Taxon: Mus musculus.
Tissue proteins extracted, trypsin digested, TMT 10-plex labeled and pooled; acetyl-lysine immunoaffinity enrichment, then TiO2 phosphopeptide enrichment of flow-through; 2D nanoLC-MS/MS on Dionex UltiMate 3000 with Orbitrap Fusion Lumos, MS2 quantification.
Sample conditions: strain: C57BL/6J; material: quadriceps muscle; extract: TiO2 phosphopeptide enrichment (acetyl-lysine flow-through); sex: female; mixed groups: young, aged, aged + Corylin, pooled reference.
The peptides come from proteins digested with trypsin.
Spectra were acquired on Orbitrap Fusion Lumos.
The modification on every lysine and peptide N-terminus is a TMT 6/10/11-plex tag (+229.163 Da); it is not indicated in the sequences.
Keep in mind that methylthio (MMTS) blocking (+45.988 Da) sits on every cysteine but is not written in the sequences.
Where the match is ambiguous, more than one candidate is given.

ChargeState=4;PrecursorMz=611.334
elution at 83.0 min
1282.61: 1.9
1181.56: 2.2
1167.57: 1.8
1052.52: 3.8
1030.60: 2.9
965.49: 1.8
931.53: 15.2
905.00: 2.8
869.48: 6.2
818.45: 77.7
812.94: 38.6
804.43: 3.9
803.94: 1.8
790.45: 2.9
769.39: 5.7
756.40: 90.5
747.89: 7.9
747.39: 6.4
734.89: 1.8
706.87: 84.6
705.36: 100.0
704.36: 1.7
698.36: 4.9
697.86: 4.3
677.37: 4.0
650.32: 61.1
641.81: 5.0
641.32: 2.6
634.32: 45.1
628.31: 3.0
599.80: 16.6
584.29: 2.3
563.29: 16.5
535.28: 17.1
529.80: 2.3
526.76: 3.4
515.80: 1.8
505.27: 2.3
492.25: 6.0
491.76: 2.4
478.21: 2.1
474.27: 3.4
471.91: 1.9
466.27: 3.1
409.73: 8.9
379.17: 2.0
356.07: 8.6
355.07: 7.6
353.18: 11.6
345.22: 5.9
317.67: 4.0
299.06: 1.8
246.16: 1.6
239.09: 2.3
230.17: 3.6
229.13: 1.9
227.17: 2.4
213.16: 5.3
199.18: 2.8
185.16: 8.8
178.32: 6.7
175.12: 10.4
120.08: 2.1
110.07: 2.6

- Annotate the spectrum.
  110.07 Imm-H, 175.12 y(1), 185.16 internal IV-CO, 199.18 internal LI-CO, 213.16 internal IV, 227.17 internal LI, 229.13 y(2)-NH3, 230.17 whole tag, 246.16 y(2), 345.22 y(3), 379.17 b(1), 474.27 y(4), 491.76 y(9)^2, 492.25 b(2), 526.76 y(10)-NH3^2, 535.28 y(10)^2, 563.29 b(3), 599.80 y(11)^2, 634.32 b(4), 641.32 y(12)-H2O^2, 641.81 y(12)-NH3^2, 650.32 y(12)^2, 677.37 a(5), 697.86 y(13)-H2O^2, 698.36 y(13)-NH3^2, 705.36 b(5), 706.87 y(13)^2, 747.39 y(14)-H2O^2, 747.89 y(14)-NH3^2, 756.40 y(14)^2, 769.39 y(7), 790.45 a(6), 803.94 y(15)-H2O^2, 804.43 y(15)-NH3^2, 812.94 y(15)^2, 818.45 b(6), 869.48 y(16)^2, 905.00 y(17)^2, 931.53 b(7), 965.49 y(9)-NH3, 1030.60 b(8), 1052.52 y(10)-NH3, 1181.56 y(11)-NH3, 1282.61 y(12)-NH3

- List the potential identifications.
  CLAAALIVLTESGRSAHQ(deam)VAR
Match probability: 98%
Other contenders: -

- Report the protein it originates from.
  Isoform M1 of Pyruvate kinase PKM (Pkm, P52480-2), residues 423 to 443.

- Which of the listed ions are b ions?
  b1, b2, b3, b4, b5, b6, b7 and b8.

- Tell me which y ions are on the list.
  y1, y2, y3, y4, y7, y9, y10, y11, y12, y13, y14, y15, y16 and y17.

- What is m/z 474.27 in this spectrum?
  That's y(4) at m/z 474.27, in other words the last 4 residues (QVAR), charge 1+.